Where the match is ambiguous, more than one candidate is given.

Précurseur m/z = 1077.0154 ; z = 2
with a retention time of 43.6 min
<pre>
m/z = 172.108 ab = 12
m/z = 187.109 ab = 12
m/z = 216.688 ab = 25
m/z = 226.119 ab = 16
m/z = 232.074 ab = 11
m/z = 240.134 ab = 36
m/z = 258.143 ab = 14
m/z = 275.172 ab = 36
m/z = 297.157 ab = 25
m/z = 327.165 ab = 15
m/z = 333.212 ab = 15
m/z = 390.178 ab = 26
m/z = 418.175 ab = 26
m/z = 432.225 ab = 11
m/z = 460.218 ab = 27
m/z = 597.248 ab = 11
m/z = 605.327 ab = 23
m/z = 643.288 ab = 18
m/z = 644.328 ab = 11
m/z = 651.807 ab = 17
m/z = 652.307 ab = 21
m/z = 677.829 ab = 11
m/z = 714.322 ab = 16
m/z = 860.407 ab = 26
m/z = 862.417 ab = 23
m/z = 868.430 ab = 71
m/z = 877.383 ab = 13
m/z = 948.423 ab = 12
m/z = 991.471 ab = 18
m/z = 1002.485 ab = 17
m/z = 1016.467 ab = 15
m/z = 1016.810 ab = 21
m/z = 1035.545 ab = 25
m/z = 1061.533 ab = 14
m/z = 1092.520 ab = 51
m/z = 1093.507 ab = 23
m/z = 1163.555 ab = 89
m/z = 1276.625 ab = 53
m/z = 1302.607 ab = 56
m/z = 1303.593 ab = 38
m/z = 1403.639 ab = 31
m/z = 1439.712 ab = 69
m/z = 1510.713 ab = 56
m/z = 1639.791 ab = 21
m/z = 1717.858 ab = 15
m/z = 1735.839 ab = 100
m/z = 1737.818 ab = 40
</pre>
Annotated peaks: 333.21 y3 +SVK; 605.33 y6 +SNA; 862.42 y8 +QE; 991.47 y9 +E; 1092.52 y10 +T; 1163.56 y11 +A; 1276.63 y12 +L; 1439.71 y13 +Y; 1510.71 y14 +A; 1735.84 y17 +PGA; 868.43 y17(2+); 187.11 b2 +VS; 258.14 b3 +A; 418.18 b4 +C(cam); 643.29 b7 +PGA; 714.32 b8 +A; 877.38 b9 +Y; 1717.86 y17-H2O; 240.13 b3-H2O; 390.18 a4; 226.12 internal PGA; 232.07 internal AC(cam); 297.16 internal PGAA; 460.22 internal PGAAY
Likeliest peptide: VSAC(cam)PGAAYLATEQESNASVK (prob. 99%)
Modified residues: carbamidomethylation on C4
Chemical formula: C90H145N25O34S
Calculated mass: 2152.0106 Da
Precursor mass error: +2.6 ppm
Matched intensity: 62%
Cleavages seen: 12 of 20
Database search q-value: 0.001

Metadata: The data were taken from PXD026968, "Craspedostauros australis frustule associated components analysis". The sample was sourced from Craspedostauros australis. Experimental condition: material: frustule (cell wall) extract. Digested with trypsin. Run on Q Exactive HF.